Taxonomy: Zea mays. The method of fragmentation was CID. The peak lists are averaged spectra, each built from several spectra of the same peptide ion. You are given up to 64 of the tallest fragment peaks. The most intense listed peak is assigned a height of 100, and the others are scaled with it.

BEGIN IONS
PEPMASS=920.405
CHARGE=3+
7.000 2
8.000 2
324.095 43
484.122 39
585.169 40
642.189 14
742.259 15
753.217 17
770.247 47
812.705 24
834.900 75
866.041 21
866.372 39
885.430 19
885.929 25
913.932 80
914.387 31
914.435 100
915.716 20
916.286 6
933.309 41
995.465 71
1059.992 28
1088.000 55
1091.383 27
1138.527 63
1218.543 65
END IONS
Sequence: YC[+57.0215]C[+57.0215]TGQYGTPATC[+57.0215]RPTNYSQVFK
Assignment confidence: probable
Calculated monoisotopic mass: 2758.1938 Da
Peak annotations:
m/z 914.435: y16++ isotope
m/z 913.932: y16++
m/z 834.900: y14++
m/z 995.465: y17++
m/z 1218.543: y21++
m/z 1138.527: y20++
m/z 1088.000: y19++
m/z 770.247: b6
m/z 324.095: b2
m/z 933.309: b7
m/z 585.169: b4
m/z 484.122: b3
m/z 866.372: y22+++ isotope
m/z 914.387: prec-H2O+++
m/z 1091.383: b9
m/z 812.705: y21+++
m/z 866.041: y22+++
m/z 885.430: y7
m/z 753.217: b6-NH3
m/z 742.259: a6
m/z 642.189: b5
m/z 916.286: b7-NH3